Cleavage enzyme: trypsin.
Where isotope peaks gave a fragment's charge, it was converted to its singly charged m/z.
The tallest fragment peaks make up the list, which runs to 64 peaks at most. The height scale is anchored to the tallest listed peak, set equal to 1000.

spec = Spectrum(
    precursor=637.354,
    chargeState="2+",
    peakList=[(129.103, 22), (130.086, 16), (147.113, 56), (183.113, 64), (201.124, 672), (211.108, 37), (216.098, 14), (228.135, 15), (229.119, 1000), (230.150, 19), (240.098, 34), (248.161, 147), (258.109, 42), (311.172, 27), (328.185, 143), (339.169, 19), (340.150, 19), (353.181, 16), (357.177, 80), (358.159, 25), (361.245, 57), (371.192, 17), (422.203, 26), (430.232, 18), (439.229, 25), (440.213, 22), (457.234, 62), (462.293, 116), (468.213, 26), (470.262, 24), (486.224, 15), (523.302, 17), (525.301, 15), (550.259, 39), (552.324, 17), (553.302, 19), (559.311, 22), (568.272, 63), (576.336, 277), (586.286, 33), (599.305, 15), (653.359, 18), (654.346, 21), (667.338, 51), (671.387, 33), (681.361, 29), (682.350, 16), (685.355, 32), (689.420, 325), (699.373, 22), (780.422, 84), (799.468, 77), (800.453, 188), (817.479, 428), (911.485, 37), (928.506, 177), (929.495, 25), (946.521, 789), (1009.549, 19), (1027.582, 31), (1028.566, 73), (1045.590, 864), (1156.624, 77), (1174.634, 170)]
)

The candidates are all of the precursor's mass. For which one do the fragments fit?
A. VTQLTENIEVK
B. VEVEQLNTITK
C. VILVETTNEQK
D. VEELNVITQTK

B, which is VEVEQLNTITK.

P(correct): 99%
Peaks accounted for:
* 229.119 = b2
* 1045.590 = y9
* 946.521 = y8
* 201.124 = a2
* 817.479 = y7
* 689.420 = y6
* 576.336 = y5
* 800.453 = y7-NH3
* 928.506 = y8-H2O
* 1174.634 = y10
* 248.161 = y2
* 328.185 = b3
* 462.293 = y4
* 357.177 = internal-VEQ
* 799.468 = y7-H2O
* 1156.624 = y10-H2O
* 1028.566 = y9-NH3
* 457.234 = b4
* 361.245 = y3
* 147.113 = y1
* 258.109 = internal-EQ
* 211.108 = b2-H2O
* 240.098 = internal-EQ-H2O
* 1027.582 = y9-H2O
* 358.159 = internal-EVE
* 929.495 = y8-NH3
* 470.262 = internal-VEQL
* 559.311 = y5-NH3
* 129.103 = y1-H2O
* 230.150 = y2-H2O
* 340.150 = internal-EVE-H2O
* 339.169 = internal-VEQ-H2O
* 430.232 = internal-NTIT
* 523.302 = y9²⁺
* 371.192 = internal-EQL
* 353.181 = internal-EQL-H2O
* 130.086 = y1-NH3
* 486.224 = internal-EVEQ
* 228.135 = internal-LN
* 216.098 = internal-NT